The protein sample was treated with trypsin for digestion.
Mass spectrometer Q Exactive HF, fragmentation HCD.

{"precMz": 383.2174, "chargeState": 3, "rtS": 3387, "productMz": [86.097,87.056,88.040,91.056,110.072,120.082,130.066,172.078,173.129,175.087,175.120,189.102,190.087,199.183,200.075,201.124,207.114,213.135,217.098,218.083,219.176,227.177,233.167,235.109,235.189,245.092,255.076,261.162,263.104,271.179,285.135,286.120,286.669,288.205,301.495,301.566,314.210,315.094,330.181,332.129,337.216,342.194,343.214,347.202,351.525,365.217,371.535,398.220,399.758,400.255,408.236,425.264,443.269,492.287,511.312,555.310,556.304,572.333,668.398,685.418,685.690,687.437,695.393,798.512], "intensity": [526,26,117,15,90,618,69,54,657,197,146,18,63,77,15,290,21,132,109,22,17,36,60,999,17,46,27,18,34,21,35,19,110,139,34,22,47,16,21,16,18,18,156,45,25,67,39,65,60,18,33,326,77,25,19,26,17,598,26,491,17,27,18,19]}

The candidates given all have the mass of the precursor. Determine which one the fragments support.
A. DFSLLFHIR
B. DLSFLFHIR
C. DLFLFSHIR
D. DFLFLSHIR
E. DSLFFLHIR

A, namely DFSLLFHIR. Matching the b and y ions to the spectrum gives 12 for A, 8 for B, 5 for C, 6 for D and 6 for E.

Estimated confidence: very high, 99%
Ions assigned: 86.097: imm. L/I; 88.040: a1; 110.072: imm. H; 120.082: imm. F; 173.129: internal SL-CO; 175.120: y1; 199.183: internal LL-CO; 201.124: internal SL; 213.135: y3++; 227.177: internal LL; 233.167: internal LF-CO; 235.109: a2; 245.092: b2-H2O; 261.162: internal LF; 263.104: b2; 271.179: y2-NH3; 285.135: internal FH; 286.669: y4++; 288.205: y2; 314.210: internal SLL; 332.129: b3-H2O; 343.214: y5++; 398.220: internal LFH; 399.758: y6++; 408.236: y3-NH3; 425.264: y3; 443.269: y7++; 555.310: y4-NH3; 572.333: y4; 668.398: y5-NH3; 685.418: y5; 798.512: y6